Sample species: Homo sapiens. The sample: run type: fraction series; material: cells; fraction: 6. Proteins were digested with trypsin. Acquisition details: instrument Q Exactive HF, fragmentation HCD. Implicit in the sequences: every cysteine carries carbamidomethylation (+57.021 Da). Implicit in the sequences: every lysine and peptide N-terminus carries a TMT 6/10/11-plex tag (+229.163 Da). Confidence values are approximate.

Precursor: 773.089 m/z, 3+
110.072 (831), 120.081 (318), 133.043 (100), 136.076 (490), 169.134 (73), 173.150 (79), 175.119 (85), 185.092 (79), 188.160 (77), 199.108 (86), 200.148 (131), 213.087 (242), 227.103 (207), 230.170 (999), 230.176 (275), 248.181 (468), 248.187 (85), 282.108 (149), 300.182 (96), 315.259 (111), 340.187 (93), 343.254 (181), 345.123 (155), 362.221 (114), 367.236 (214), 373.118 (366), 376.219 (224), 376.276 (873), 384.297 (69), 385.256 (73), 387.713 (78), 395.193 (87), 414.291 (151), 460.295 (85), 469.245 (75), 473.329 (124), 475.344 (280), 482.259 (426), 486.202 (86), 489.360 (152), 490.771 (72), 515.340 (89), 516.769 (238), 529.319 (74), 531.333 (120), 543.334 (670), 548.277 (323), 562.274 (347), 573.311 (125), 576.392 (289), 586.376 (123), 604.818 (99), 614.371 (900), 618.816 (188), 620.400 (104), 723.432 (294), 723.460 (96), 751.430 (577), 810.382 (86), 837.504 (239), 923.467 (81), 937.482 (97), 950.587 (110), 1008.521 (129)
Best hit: LAEAHPDCLMLNFTVK - confident
Modifications: only the fixed ones
Monoisotopic mass: 2316.2376 Da
Explained intensity: 64%
Cleavages seen: 14 of 15
Taxon: Homo sapiens
Precursor neutral mass: 2316.245 Da
Ion assignments: imm. H at 110.07, imm. F at 120.08, imm. C(cam) at 133.04, internal-PD-CO at 185.09, internal-PD at 213.09, whole tag at 230.17, a1 at 315.26, b1 at 343.25, internal-PDC at 373.12, b5++ at 376.22, y1 at 376.28, b2 at 414.29, y2 at 475.34, b7++ at 482.26, internal-PDCL at 486.20, a3 at 515.34, b3 at 543.33, b8++ at 562.27, y3 at 576.39, a4 at 586.38, b4 at 614.37, b9++ at 618.82, a5 at 723.43, y4 at 723.46, b5 at 751.43, y5 at 837.50, y6 at 950.59